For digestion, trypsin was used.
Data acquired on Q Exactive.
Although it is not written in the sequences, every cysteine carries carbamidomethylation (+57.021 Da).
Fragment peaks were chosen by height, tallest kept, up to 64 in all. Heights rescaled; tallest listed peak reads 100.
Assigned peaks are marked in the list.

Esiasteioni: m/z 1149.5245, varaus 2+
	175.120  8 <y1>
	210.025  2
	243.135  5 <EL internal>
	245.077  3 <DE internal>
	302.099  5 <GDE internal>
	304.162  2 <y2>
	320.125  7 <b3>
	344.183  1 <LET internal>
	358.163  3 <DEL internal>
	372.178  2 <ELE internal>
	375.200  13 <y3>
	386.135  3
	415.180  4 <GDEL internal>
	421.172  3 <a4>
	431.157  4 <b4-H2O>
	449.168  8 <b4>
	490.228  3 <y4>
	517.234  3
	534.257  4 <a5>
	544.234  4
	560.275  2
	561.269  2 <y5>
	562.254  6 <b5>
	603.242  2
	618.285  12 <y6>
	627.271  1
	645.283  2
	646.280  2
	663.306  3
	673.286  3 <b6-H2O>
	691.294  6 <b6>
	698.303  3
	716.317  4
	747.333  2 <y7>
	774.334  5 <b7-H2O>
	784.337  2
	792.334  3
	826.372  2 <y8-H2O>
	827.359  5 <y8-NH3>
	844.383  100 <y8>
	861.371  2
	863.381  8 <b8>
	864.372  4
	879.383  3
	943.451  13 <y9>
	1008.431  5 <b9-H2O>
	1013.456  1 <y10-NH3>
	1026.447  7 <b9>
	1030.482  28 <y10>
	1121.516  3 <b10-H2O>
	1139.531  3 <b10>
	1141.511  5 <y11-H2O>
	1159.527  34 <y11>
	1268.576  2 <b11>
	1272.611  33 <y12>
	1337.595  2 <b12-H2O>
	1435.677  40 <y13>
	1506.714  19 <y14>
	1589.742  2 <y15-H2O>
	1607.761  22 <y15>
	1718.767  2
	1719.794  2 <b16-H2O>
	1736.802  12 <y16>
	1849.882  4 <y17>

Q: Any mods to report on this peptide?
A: Negative.

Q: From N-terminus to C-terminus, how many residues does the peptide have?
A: Residues: 21.

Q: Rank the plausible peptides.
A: FGDELETAYLESVPEGADAER - 99%

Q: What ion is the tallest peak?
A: Peak at m/z 844.383, assigned y8: the last 8 residues (PEGADAER), charge 1+.

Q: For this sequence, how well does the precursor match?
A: By calculation the m/z is 1149.5241, which means an error of +0.4 ppm.

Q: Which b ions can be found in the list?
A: b3, b4, b5, b6, b8, b9, b10 and b11.